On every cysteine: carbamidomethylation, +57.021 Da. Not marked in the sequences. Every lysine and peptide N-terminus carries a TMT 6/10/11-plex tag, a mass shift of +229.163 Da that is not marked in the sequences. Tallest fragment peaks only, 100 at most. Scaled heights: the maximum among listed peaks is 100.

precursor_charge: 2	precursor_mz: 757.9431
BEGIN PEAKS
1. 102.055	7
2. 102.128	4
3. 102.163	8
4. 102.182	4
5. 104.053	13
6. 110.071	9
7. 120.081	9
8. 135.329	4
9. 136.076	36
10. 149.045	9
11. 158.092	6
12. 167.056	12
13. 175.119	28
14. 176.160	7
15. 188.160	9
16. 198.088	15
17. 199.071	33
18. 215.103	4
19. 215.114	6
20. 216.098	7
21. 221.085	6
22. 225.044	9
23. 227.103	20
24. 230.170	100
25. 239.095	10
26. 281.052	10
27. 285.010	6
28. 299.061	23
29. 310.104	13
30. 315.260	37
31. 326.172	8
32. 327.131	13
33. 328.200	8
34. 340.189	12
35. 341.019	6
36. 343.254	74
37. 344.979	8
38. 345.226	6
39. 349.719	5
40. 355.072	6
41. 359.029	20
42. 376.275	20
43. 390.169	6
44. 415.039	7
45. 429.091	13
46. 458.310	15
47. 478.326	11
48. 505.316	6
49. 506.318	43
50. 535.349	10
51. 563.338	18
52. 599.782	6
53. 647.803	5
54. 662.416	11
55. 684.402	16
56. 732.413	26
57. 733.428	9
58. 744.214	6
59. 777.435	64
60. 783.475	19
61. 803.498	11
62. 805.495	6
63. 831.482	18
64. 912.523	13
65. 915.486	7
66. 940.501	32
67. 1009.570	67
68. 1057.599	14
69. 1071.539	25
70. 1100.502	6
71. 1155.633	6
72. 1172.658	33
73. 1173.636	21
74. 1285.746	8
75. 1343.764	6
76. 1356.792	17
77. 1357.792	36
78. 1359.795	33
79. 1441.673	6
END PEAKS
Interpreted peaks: 175.119 y1+ +R | 345.226 y3+ +LG | 458.310 y4+ +I | 684.402 y6+ +PE | 783.475 y7+ +V | 912.523 y8+ +E | 1009.570 y9+ +P | 343.254 b1+ +L | 506.318 b2+ +Y | 732.413 b4+ +PE | 831.482 b5+ +V | 158.092 y1-NH3+ | 215.114 y2-NH3+ | 328.200 y3-NH3+ | 315.260 a1+ | 478.326 a2+ | 326.172 int. PEV | 340.189 int. PEI | 390.169 int. YPE | 102.055 imm. E | 136.076 imm. Y | 230.170 whole tag
Candidate: LYPEVPEILGR, probability 99%
Mods: only the fixed ones
Formula: C68[13C]4H116N15[15N]O19
Error: +0.6 ppm
Explained intensity: 43%
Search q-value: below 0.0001
Precursor neutral mass: 1513.872 Da
Order not fixed by the main ion series: P6-E7, L9-G10

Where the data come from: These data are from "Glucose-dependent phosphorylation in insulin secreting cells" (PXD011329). The biological material was derived from Rattus norvegicus. Sample details: strain: INS-1E; material: cell lysate; medium: Krebs-Ringer bicarbonate HEPES buffer; multiplexed conditions: high glucose 16.7 mM and low glucose 2.5 mM at 5, 30 and 60 min. Protease: trypsin. The mass spectrometer used for acquisition was LTQ Orbitrap Elite.